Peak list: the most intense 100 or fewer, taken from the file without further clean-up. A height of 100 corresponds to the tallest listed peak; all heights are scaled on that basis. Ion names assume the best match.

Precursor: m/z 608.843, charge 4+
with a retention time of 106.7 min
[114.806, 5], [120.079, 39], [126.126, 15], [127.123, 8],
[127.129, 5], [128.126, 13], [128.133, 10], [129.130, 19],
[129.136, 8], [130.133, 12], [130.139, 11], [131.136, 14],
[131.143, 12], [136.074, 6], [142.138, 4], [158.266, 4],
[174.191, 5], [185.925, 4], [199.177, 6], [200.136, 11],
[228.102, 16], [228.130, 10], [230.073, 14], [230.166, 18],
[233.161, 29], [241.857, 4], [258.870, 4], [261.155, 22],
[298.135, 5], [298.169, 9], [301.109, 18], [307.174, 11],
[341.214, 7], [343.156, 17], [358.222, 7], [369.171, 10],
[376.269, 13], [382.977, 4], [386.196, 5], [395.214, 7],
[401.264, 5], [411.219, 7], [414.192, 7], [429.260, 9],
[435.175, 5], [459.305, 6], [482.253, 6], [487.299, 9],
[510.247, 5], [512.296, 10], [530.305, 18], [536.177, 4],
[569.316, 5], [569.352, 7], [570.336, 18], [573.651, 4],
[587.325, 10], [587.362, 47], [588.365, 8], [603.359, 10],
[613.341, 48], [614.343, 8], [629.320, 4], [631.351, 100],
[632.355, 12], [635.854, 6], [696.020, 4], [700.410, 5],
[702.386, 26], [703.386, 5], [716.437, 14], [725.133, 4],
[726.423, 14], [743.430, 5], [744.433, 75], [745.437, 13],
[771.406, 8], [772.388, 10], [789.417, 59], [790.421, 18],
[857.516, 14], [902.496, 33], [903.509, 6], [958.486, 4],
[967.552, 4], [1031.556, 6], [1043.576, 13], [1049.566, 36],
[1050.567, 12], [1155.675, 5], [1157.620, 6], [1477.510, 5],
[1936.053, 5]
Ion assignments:
  120.079 immonium F
  126.126 reporter ion
  127.123 reporter ion
  127.129 reporter ion
  128.126 reporter ion
  128.133 reporter ion
  129.130 reporter ion
  129.136 reporter ion
  130.133 reporter ion
  130.139 reporter ion
  131.136 reporter ion
  131.143 reporter ion
  200.136 int(NI-CO)
  228.130 int(NI)
  230.073 int(DN)
  230.166 whole tag
  233.161 int(IF-CO)
  261.155 int(IF)
  301.109 int(ADN)
  341.214 int(NII)
  343.156 int(DNI)
  358.222 b1
  376.269 y1
  395.214 y5^2
  401.264 a2
  414.192 int(IADN)
  429.260 b2
  459.305 y2
  512.296 b3-H2O
  530.305 b3
  569.352 y3-H2O
  570.336 y3-NH3
  587.362 y3
  588.365 y3+i
  603.359 a4
  613.341 b4-H2O
  614.343 b4-H2O+i
  631.351 b4
  632.355 b4+i
  702.386 y4
  703.386 y4+i
  716.437 a5
  726.423 b5-H2O
  744.433 b5
  745.437 b5+i
  771.406 y5-H2O
  772.388 y5-NH3
  789.417 y5
  790.421 y5+i
  857.516 b6
  902.496 y6
  1031.556 y7-H2O
  1043.576 b8
  1049.566 y7
  1050.567 y7+i
  1157.620 b9
Candidates, best first:
- (+229.16)-QATTIIADNIIFLSDQT(-18.01)K(+229.16), probable, 90%
PTMs: a TMT 6/10/11-plex tag on the N-terminus, dehydration on T17 and a TMT 6/10/11-plex tag on K18; Monoisotopic mass: 2431.3728 Da; Intensity explained: 83%; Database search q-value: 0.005; Protein match: Single-stranded DNA-binding protein (Ssbp1, Q8R2K3); Location: 128-145; Neutral mass: 2431.343 Da

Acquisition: The sample was sourced from Mus musculus. The sample: run type: fraction series; material: striatum; mixed conditions: vehicle + L-dopa and sitagliptin + L-dopa; fraction: fraction 11. The proteins underwent trypsin digestion. For these measurements the instrument was Orbitrap Exploris 240 and fragmentation was done by HCD.